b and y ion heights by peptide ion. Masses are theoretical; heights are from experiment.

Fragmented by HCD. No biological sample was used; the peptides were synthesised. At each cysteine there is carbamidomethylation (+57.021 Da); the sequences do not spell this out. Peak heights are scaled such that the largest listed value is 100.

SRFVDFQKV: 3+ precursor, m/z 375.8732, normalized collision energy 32
118.086 25 y1
244.140 100 b2
246.181 71 y2
374.240 12 y3
391.209 96 b3
490.277 31 b4
521.308 11 y4
605.304 54 b5
636.335 12 y5

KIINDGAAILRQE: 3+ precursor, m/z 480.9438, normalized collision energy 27
148.060 4 y1
235.160 1 b4^2
242.186 1 b2
273.156 4 y4^2
276.119 2 y2
292.674 5 b5^2
321.184 10 b6^2
329.698 12 y5^2
355.270 3 b3
356.703 5 b7^2
365.216 4 y6^2
392.222 3 b8^2
400.735 1 y7^2
432.220 24 y3
448.764 1 b9^2
545.304 100 y4
583.356 4 b11^2
584.340 5 b5
600.323 1 y11^2
641.362 22 b6
647.385 3 b12^2
658.388 38 y5
712.399 38 b7
729.425 24 y6
783.436 42 b8
800.462 2 y7
857.484 1 y8
896.520 6 b9

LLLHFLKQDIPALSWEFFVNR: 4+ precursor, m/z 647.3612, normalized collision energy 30
175.119 10 y1
227.175 16 b2
268.153 7 y4^2
289.162 19 y2
340.259 9 b3
341.687 8 y5^2
388.230 50 y3
535.299 65 y4
611.371 7 b10^2
682.367 100 y5
695.416 20 b12^2
737.471 8 b6
751.958 17 b13^2
795.474 25 b14^2
811.410 39 y6
888.514 13 b15^2
953.035 17 b16^2
997.489 9 y7
1084.521 7 y8
1221.735 9 b10

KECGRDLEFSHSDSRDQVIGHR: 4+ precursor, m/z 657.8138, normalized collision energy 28
175.119 21 y1
258.145 4 b2
373.666 7 b6^2
469.568 5 y12^3
494.729 10 b8^2
534.289 100 y9^2
547.601 8 y14^3
568.264 6 b9^2
591.802 10 y10^2
611.780 5 b10^2
628.310 9 y16^3
631.298 5 b5
635.318 24 y11^2
680.309 9 b11^2
703.848 16 y12^2
737.693 6 y19^3
747.364 11 y13^2
781.339 40 b13^2
791.037 21 y20^3
820.898 6 y14^2
834.051 32 y21^3
988.452 7 b8

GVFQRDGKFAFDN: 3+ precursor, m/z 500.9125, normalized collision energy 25
133.061 32 y1
157.097 21 b2
248.088 8 y2
294.666 1 b5^2
304.166 2 b3
395.156 2 y3
444.738 1 b8^2
466.193 1 y4
518.272 4 b9^2
553.791 6 b10^2
588.325 1 b5
599.286 9 y10^2
627.325 5 b11^2
672.820 100 y11^2
684.838 45 b12^2
703.352 1 b6
741.357 1 y6
760.374 1 b7
798.378 1 y7
888.469 1 b8
913.405 1 y8
1035.537 1 b9

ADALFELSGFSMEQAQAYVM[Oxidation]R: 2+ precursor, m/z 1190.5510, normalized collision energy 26
175.119 18 y1
258.108 26 b3
322.154 19 y2
371.193 24 b4
421.223 50 y3
518.261 15 b5
584.286 39 y4
647.304 69 b6
655.323 39 y5
783.382 21 y6
847.420 22 b8
854.419 19 y7
982.477 42 y8
1111.520 41 y9
1138.542 21 b11
1242.561 38 y10
1329.593 100 y11
1533.682 99 y13
1620.714 93 y14
1733.799 24 y15
1862.841 17 y16

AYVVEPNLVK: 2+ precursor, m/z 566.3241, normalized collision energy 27
147.113 3 y1
235.108 100 b2
246.181 2 y2
285.684 1 y5^2
334.176 36 b3
350.205 1 y6^2
359.265 1 y3
399.740 2 y7^2
433.245 4 b4
449.274 9 y8^2
473.308 1 y4
530.805 2 y9^2
562.287 1 b5
570.361 27 y5
699.404 26 y6
773.383 1 b7
798.472 51 y7
886.467 1 b8
897.540 33 y8
985.535 1 b9
1060.604 1 y9

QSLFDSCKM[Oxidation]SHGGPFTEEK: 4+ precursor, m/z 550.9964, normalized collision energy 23
147.113 5 y1
216.098 3 b2
276.155 16 y2
329.182 1 b3
375.687 5 y6^2
506.246 13 y4
537.569 39 y14^3
575.912 75 y15^3
591.277 5 b5
624.935 100 y16^3
662.629 32 y17^3
691.640 21 y18^3
805.851 2 y14^2
863.364 2 y15^2
864.410 6 y8